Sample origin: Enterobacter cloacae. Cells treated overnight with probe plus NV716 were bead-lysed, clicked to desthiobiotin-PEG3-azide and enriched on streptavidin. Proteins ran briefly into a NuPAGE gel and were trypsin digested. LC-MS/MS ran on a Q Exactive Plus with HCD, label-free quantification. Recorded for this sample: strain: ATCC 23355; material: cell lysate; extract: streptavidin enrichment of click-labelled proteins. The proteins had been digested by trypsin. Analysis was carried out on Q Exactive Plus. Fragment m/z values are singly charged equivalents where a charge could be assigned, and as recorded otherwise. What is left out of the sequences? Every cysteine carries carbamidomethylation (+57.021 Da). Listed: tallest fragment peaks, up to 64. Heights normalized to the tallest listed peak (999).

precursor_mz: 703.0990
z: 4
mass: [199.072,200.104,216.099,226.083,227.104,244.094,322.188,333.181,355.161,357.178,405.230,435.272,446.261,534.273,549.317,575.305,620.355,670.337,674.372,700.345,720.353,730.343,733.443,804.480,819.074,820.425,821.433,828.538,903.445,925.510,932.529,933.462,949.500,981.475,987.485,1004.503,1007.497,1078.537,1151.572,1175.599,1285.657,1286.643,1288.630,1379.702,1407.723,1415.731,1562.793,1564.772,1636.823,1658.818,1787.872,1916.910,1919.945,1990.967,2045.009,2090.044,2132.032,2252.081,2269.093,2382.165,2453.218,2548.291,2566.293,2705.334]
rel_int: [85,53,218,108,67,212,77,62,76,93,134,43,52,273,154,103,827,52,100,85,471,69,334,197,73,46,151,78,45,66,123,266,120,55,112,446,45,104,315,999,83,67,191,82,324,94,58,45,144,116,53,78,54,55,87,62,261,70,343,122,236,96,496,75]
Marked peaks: [(405.230, "y3"), (534.273, "y4"), (720.353, "y5"), (933.462, "y7"), (1004.503, "y8"), (1288.630, "y10"), (1787.872, "y14"), (1916.910, "y15"), (2045.009, "y16"), (2132.032, "y17"), (2269.093, "y18"), (2382.165, "y19"), (2453.218, "y20"), (2566.293, "y21"), (244.094, "b2"), (357.178, "b3"), (1151.572, "b10"), (1658.818, "b14"), (903.445, "b15²⁺"), (1990.967, "b17"), (2090.044, "b18"), (987.485, "y8-NH3"), (2252.081, "y18-NH3"), (2548.291, "y21-H2O"), (226.083, "b2-H2O"), (216.099, "a2"), (322.188, "ALH internal"), (435.272, "LALH internal")]
Plausible peptides: {"NELALHSKEELEQHFANVWEVMR": "secure"}
Formula: C124H189N35O38S
Theoretical neutral mass: 2808.3653 Da
Precursor mass error: +0.5 ppm
Cleavages seen: 17 of 22
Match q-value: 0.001